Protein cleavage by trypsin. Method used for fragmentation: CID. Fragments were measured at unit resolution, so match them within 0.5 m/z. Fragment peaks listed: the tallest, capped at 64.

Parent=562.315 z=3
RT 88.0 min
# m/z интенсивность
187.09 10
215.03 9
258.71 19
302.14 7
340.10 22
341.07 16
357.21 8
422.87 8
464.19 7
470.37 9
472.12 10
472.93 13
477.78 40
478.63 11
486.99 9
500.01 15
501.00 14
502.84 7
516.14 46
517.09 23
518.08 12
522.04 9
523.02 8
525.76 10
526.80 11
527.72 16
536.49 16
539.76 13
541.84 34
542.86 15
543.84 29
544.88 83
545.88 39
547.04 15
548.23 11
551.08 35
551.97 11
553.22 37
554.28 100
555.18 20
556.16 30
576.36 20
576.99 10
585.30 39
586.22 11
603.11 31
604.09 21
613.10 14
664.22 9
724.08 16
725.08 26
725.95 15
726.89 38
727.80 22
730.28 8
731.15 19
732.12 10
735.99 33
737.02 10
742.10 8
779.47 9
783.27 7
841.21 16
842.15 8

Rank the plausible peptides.
- TLGDLIEVLQSPPFR (confidence 99%)

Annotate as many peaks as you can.
215.03  b2
258.71  y4++
302.14  y5++
422.87  y7++
472.12  y8++ or a5
477.78  b9++
500.01  b5
516.14  y4
541.84  b10++
585.30  b11++
603.11  y5
613.10  b6
731.15  y6
732.12  y6 isotope
735.99  y13++
742.10  b7
783.27  y14-H2O++
841.21  b8
842.15  b8 isotope